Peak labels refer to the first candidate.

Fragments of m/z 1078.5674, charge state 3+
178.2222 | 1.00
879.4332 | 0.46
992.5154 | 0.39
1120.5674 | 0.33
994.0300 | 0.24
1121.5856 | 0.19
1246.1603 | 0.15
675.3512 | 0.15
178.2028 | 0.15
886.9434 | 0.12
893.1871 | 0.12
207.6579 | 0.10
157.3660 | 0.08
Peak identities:
y6 675.35
y8 +GF 879.43
y9 +L 992.52
y10 +Q 1120.57
y18(2+) 994.03
y22(2+) 1246.16
b18(2+) 1121.59
Likeliest peptide: [-17.0265]-QLFK[+114.0429]ELYIDPSKVDNLLQLGFTAQEAR
Probability: 60%
Alternative assignments: something unlisted [40%]
Observed mass: 3232.680 Da

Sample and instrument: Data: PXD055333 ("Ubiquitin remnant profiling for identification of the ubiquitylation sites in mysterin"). Sample species: Homo sapiens. The sample: strain: HEK293T; material: cells; genotype: mysterin RING finger mutant (H4014N) overexpression; extract: K-ε-GG ubiquitin remnant peptide enrichment. Proteins were subjected to digestion with trypsin. Setup: Orbitrap Fusion Lumos, HCD.